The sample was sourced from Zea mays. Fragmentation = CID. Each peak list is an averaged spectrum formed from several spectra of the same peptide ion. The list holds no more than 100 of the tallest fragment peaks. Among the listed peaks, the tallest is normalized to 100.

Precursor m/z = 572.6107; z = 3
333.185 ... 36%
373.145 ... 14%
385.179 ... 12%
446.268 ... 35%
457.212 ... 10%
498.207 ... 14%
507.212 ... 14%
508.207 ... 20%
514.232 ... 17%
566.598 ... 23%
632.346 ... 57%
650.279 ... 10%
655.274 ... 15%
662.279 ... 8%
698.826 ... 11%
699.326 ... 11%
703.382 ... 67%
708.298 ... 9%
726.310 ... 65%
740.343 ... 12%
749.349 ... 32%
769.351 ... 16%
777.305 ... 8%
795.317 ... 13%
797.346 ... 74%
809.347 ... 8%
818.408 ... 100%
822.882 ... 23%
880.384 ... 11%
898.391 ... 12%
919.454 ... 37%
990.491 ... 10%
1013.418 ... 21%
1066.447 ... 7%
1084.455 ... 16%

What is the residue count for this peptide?
The peptide has 15 residues.

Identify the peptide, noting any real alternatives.
AFTHGPDATDAWLWK
Estimated confidence: 99%

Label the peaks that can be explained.
y2 = 333.185, y3 = 446.268, y4 = 632.346, y5 = 703.382, y6 = 818.408, y7 = 919.454, y8 = 990.491, y12^2+ = 698.826, y13^2+ = 749.349, y14^2+ = 822.882, b4 = 457.212, b5 = 514.232, b7 = 726.310, b8 = 797.346, b9 = 898.391, b10 = 1013.418, b10^2+ = 507.212, b11 = 1084.455, y13-H2O^2+ = 740.343, b7-H2O = 708.298, b9-H2O = 880.384, b10-H2O^2+ = 498.207, b11-H2O = 1066.447, a8 = 769.351, prec-H2O^3+ = 566.598, internal DAW = 373.145, y12^2+ isotope = 699.326

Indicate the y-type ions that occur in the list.
y2, y3, y4, y5, y6, y7, y8, y12, y13 and y14.